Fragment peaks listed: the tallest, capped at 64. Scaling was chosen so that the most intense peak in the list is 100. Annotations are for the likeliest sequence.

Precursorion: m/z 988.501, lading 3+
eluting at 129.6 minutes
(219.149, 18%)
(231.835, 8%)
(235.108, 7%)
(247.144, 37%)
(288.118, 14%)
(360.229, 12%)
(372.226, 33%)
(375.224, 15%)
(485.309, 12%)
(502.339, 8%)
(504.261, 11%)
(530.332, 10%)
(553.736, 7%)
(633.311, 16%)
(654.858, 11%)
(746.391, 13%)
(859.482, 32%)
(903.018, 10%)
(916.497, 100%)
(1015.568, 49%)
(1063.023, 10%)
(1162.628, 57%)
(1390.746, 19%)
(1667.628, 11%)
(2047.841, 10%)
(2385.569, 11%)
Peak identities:
mz,ion
219.149,a2
247.144,b2
288.118,internal-TAD
360.229,b3
375.224,y3
502.339,a5
504.261,y4
530.332,b5
633.311,y5
746.391,y6
859.482,y7
916.497,y8
1015.568,y9
1162.628,y10
1390.746,y12
Leading candidate: FVIGLAEENQDNATADLFVGLIEEVEK
Conf.: 0.90
Could also be: none in contention
Modifications: none
Formula: C132H207N31O46
Calculated mass: 2962.4811 Da
Cleavages seen: 12 of 26
Protein: Metalloregulation DNA-binding stress protein (mrgA, P37960)
Protein positions: 117-143
Taxon: Bacillus subtilis
Residues whose order the peaks leave open: F1-V2, G4-L5, A6-A15, D16-L17, V25-K27

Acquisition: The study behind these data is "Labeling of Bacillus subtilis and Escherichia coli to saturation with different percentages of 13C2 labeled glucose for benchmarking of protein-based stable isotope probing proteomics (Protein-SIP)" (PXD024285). The study's record names Escherichia coli and Bacillus subtilis subsp. subtilis 6051-HGW. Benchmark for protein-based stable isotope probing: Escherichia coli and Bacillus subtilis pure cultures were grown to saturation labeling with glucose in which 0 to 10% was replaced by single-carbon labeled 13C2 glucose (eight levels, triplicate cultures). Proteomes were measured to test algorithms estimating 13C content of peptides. Recorded for this sample: strain: ATCC 6051; material: cells; medium: Bacillus minimal medium with glucose; treatment: glucose-2-13C labeling; dose: 0% 13C2 glucose (natural abundance). The enzyme used for digestion was trypsin. Instrument: Q Exactive Plus, HCD.